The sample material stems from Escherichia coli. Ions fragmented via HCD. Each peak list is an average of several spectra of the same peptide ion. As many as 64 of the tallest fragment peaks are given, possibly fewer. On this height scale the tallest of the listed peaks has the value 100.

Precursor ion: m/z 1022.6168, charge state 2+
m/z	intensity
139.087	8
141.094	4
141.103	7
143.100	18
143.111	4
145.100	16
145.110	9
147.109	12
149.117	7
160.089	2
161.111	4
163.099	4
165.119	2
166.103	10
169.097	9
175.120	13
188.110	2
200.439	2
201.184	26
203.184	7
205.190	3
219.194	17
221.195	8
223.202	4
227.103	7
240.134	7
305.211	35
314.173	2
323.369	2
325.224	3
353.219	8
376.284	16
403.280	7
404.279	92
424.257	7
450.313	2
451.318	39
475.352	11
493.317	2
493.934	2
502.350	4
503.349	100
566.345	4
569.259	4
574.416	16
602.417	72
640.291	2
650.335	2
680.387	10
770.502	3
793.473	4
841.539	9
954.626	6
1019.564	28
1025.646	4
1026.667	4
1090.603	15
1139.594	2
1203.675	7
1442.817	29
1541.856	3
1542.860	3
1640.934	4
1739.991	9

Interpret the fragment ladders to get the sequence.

From precursor m/z 1022.6168 and charge 2+, the neutral mass comes to 2043.219 Da.

y fragments, read from the C-terminus, starting with one water and one proton (19.018):
y1 451.318: +432.300 = K(+304.21)
y2 566.345: +115.027 = D
y3 680.387: +114.042 = N
y4 793.473: +113.086 = L/I
y6 1019.564: +226.091 = possibly E + P
y7 1090.603: +71.039 = A
y8 1203.675: +113.072 = L/I
y 1442.817: +239.142 = a gap that this step does not resolve
Step from the final y ion to the whole peptide (MH+): 601.41 = a gap that this step does not resolve

b ladder, starting at 1.007 for a proton, read from the N-terminus:
b1 404.279: +403.272 = V with the terminal +304.21
b2 503.349: +99.070 = V
b3 602.417: +99.068 = V
b5 770.502: +168.085 = possibly A + P
b6 841.539: +71.037 = A
b7 954.626: +113.087 = L/I

Combined: [iTRAQ8plex]-VVV(168.085 Da)ALA(226.091 Da)LNDK[iTRAQ8plex]. These steps give only the mass of each gap. Leu and Ile weigh the same, so both are written L.

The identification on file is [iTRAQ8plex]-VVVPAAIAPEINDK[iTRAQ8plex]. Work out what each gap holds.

The gap of 168.085 is PA, calculated 168.090.
The gap of 226.091 is PE, calculated 226.095.
Total: 2043.219 Da calculated, 2043.219 Da from the precursor.

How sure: 99%
Ion assignments:
  141.103 internal PA-CO
  169.097 internal PA
  227.103 internal PE
  240.134 internal PAA
  305.211 cleaved tag
  353.219 internal PAAI
  376.284 a1
  404.279 b1
  424.257 internal PAAIA
  451.318 y1
  475.352 a2
  503.349 b2
  566.345 y2
  569.259 internal PEIND
  574.416 a3
  602.417 b3
  680.387 y3
  770.502 b5
  793.473 y4
  841.539 b6
  954.626 b7
  1019.564 y6
  1090.603 y7
  1203.675 y8
  1442.817 y11
  1640.934 y13